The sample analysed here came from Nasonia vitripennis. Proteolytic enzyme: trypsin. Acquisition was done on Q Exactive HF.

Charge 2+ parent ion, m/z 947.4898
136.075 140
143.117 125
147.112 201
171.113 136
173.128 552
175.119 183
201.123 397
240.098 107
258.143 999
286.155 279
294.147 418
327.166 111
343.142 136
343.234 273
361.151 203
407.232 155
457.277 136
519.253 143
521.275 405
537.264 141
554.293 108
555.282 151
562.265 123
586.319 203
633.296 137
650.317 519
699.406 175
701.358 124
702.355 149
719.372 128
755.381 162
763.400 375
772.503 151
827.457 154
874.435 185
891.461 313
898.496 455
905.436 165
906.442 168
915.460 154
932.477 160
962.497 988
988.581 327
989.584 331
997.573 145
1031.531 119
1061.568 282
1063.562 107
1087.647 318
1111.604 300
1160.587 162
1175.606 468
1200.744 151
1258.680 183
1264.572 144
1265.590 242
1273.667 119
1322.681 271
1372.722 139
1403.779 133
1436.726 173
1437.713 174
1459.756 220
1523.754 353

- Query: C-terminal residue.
  Lysine, written K.

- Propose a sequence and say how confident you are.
  SIGLSNFNVAQIENIM[+15.9949]K (confidence 99%)

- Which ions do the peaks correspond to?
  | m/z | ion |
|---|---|
| 143.117 | int IG-CO |
| 147.112 | y1 |
| 171.113 | int IG |
| 173.128 | a2 |
| 201.123 | b2 |
| 258.143 | b3 |
| 294.147 | y2 |
| 343.234 | y3-CH4SO |
| 407.232 | y3 |
| 457.277 | y4-CH4SO |
| 521.275 | y4 |
| 554.293 | b6-H2O |
| 555.282 | b6-NH3 |
| 586.319 | y5-CH4SO |
| 633.296 | y5-NH3 |
| 650.317 | y5 |
| 699.406 | y6-CH4SO |
| 701.358 | b7-H2O |
| 719.372 | b7 |
| 763.400 | y6 |
| 827.457 | y7-CH4SO |
| 874.435 | y7-NH3 |
| 891.461 | y7 |
| 898.496 | y8-CH4SO |
| 915.460 | b9-NH3 |
| 932.477 | b9 |
| 962.497 | y8 |
| 997.573 | y9-CH4SO |
| 1061.568 | y9 |
| 1111.604 | y10-CH4SO |
| 1175.606 | y10 |
| 1258.680 | y11-CH4SO |
| 1322.681 | y11 |
| 1372.722 | y12-CH4SO |
| 1436.726 | y12 |
| 1459.756 | y13-CH4SO |
| 1523.754 | y13 |

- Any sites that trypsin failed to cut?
  There are none.

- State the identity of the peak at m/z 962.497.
  Ion y8 is the peak at m/z 962.497: the last 8 residues (AQIENIMK), charge 1+.

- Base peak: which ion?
  The peak at m/z 258.143 is b3: the first 3 residues (SIG), charge 1+.